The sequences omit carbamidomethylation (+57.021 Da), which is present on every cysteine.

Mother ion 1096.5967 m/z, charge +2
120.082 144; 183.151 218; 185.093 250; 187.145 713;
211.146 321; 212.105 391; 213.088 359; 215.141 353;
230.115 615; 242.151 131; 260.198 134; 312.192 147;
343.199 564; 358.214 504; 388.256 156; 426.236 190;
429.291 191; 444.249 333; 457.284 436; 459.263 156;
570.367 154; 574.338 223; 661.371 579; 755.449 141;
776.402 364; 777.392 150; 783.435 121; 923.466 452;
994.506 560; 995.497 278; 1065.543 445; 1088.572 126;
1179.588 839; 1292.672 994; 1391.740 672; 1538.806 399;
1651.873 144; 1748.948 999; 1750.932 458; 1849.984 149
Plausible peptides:
1. TLQTPLFVINAAFDSWQIK (prob. 99%)
Elemental formula: C104H158N24O28 | Monoisotopic mass: 2191.1677 Da | Intensity explained: 86% | Bond coverage: 15 of 18 | Order not shown by the fragments: T1-L2, P5-L6, I18-K19
Annotated peaks:
260.198: y2
388.256: y3
574.338: y4
661.371: y5
776.402: y6
923.466: y7
994.506: y8
1065.543: y9
1179.588: y10
1292.672: y11
1391.740: y12
1538.806: y13
1748.948: y15
1849.984: y16
215.141: b2
343.199: b3
444.249: b4
426.236: b4-H2O
783.435: b7-H2O
187.145: a2
183.151: int. PL-CO
211.146: int. PL
212.105: int. QT-H2O
230.115: int. QT
242.151: int. LQ
312.192: int. TPL
358.214: int. PLF
457.284: int. PLFV
459.263: int. TPLF
570.367: int. PLFVI
120.082: imm F

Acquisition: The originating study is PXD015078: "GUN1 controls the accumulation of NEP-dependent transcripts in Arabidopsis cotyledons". Source organism: Arabidopsis thaliana. Cleaved with trypsin. Which instrument? Q Exactive.